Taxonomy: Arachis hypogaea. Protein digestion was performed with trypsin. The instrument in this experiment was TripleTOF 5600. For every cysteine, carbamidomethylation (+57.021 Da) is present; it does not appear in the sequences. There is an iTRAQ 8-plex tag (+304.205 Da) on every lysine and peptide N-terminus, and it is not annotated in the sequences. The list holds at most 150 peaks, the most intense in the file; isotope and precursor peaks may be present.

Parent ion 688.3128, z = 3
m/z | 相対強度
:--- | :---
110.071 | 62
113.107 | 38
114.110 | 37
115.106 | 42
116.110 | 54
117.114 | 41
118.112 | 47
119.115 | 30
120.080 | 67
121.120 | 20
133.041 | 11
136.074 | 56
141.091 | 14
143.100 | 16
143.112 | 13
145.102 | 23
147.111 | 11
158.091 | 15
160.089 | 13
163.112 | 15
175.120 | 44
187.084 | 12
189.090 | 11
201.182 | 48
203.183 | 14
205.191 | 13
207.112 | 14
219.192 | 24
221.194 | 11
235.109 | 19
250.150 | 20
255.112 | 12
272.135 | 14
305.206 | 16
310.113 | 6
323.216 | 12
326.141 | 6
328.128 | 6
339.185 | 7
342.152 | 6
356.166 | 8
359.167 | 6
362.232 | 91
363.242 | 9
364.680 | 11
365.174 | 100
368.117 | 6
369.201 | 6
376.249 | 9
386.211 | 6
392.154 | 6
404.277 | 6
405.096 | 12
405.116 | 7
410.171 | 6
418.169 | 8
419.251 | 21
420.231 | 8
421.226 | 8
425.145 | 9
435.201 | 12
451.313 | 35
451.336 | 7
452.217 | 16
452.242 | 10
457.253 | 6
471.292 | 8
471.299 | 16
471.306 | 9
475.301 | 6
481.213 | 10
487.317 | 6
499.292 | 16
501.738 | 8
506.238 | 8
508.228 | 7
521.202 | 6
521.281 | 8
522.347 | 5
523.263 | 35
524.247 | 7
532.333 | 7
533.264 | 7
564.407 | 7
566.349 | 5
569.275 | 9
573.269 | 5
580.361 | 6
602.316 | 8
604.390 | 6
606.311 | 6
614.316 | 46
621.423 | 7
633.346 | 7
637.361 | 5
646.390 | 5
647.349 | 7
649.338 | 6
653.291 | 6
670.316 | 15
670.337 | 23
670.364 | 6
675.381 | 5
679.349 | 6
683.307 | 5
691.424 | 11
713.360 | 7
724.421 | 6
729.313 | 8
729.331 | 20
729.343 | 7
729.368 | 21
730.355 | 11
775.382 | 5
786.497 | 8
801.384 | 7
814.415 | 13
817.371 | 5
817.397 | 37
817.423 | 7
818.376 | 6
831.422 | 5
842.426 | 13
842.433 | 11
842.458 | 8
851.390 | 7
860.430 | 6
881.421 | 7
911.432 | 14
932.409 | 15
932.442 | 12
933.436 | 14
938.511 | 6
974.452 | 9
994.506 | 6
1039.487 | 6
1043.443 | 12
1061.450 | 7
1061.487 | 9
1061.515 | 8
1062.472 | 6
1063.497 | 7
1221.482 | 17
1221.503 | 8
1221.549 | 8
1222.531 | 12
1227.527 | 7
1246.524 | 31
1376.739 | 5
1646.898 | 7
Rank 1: GHDDLCEDFFAYNR
Posterior probability: 99%
Modified residues: only the fixed ones
Intensity explained: 48%
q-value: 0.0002
Fragment annotation:
imm H: 110.071
reporter: 113.107
reporter: 114.110
reporter: 115.106
reporter: 116.110
reporter: 117.114
reporter: 118.112
reporter: 119.115
reporter: 121.120
imm Y: 136.074
y1-NH3: 158.091
y1: 175.120
internal AY-CO: 207.112
internal AY: 235.109
b2++: 250.150
y2-NH3: 272.135
b4-H2O++: 356.166
b1: 362.232
b4++: 365.174
internal DFF: 410.171
y3-NH3: 435.201
y3: 452.217
a2: 471.299
b2: 499.292
b6++: 501.738
y4-NH3: 506.238
y4: 523.263
b3: 614.316
y5: 670.337
b4: 729.343
y6: 817.397
b5: 842.433
y7: 932.442
y8-H2O: 1043.443
y8: 1061.487
y9: 1221.503
b8: 1246.524